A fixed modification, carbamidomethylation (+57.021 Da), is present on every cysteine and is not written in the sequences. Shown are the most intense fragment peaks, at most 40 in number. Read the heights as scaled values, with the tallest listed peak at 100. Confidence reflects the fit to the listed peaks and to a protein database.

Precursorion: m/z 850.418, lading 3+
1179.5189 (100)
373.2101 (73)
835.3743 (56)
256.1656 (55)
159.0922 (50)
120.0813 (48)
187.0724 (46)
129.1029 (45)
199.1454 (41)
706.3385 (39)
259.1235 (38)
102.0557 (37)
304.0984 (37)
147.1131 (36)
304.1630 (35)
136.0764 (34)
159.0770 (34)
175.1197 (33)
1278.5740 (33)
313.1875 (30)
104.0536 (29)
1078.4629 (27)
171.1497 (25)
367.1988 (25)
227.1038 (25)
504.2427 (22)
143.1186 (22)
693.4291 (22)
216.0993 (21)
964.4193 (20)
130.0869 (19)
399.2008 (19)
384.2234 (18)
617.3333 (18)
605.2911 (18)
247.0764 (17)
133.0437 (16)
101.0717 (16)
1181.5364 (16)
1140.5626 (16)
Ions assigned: y1 at 175.1197, y2 at 304.1630, y4 at 504.2427, y5 at 605.2911, y6 at 706.3385, y7 at 835.3743, y8 at 964.4193, y9 at 1078.4629, y10 at 1179.5189, y11 at 1278.5740, b3 at 313.1875, b4 at 384.2234, b4-NH3 at 367.1988, b7-H2O at 693.4291, a1 at 101.0717, internal ALA at 256.1656, imm. E at 102.0557, imm. M at 104.0536
Match: QALALLTISDNMVTNEETTAEER
How sure: 99%
Modified residues: none
Formula: C105H177N29O42S
Calculated mass: 2548.2327 Da
Bond coverage: 12 of 22
Measured neutral mass: 2548.232 Da
Residues the ladder does not order: Q1-L3, L5-M12, A20-E21

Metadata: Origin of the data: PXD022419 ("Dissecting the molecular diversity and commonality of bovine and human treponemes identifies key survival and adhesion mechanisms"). Protein digestion was performed with trypsin. Run on Q Exactive.